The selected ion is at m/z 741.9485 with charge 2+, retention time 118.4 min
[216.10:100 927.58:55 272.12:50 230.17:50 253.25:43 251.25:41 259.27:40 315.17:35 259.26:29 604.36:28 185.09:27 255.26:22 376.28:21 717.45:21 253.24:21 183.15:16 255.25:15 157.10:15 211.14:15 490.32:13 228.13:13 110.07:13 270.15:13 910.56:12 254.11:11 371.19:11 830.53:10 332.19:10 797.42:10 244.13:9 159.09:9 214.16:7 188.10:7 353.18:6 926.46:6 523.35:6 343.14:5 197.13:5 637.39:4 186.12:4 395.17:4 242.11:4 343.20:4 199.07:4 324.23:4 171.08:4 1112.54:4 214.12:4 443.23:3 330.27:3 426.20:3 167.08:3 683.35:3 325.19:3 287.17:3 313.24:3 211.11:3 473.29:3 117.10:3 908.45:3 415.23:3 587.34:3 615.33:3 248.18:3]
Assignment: TNVQIPLLNNK(tmt)
Estimated probability: 99%
Lower-ranked matches: n/a
Bond coverage: 9 of 10
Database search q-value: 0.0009
Interpreted peaks: {"216.10": "b2", "927.58": "y6", "230.17": "intact tag", "315.17": "b3", "604.36": "y3", "376.28": "y1", "717.45": "y4", "490.32": "y2", "910.56": "y6-NH3", "830.53": "y5", "188.10": "a2", "199.07": "b2-NH3", "324.23": "int IPL", "443.23": "b4", "426.20": "b4-NH3", "287.17": "a3", "473.29": "y2-NH3", "415.23": "a4", "587.34": "y3-NH3"}

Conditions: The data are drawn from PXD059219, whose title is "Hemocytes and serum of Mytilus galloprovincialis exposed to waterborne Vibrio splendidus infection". The sample was sourced from Mytilus galloprovincialis. Protein cleavage by trypsin. Data were collected on LTQ Orbitrap Elite.